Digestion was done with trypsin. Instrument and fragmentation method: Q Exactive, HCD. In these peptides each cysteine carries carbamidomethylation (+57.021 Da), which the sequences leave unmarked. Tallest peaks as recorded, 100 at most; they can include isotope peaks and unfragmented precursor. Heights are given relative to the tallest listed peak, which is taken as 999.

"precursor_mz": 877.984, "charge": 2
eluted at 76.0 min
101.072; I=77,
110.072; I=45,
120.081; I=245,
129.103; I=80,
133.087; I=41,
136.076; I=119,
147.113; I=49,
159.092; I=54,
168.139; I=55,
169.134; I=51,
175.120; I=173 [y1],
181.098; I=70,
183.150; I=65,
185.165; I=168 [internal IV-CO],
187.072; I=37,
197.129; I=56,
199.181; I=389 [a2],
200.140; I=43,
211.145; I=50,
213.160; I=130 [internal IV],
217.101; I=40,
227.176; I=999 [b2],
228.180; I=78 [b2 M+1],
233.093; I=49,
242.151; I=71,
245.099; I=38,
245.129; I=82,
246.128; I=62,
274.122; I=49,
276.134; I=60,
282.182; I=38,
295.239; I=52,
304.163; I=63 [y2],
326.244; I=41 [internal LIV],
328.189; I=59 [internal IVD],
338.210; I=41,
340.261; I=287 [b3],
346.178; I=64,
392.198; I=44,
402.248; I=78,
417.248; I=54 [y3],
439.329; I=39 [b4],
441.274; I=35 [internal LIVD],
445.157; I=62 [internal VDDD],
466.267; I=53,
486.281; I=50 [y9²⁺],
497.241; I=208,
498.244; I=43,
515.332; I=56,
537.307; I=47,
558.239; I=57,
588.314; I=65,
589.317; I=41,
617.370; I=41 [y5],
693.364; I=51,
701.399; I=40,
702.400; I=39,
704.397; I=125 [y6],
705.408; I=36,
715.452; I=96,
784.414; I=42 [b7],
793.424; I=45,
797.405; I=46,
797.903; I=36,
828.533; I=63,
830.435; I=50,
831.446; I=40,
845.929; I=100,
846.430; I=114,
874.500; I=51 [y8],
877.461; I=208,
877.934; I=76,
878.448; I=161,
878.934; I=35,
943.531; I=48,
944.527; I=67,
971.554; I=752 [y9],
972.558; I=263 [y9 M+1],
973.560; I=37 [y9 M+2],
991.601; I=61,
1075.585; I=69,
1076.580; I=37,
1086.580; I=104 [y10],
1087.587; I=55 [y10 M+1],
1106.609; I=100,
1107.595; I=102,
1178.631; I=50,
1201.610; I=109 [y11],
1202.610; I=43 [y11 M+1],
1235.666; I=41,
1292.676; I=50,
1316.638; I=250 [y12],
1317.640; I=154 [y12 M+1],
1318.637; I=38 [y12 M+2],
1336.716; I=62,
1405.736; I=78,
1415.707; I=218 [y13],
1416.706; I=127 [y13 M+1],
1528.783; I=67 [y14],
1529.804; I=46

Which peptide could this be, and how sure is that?
- ILIVDDDPGLSSLLER (99%)

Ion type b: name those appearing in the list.
b2, b3, b4 and b7.

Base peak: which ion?
m/z 227.176 is b2: the first 2 residues (IL), charge 1+.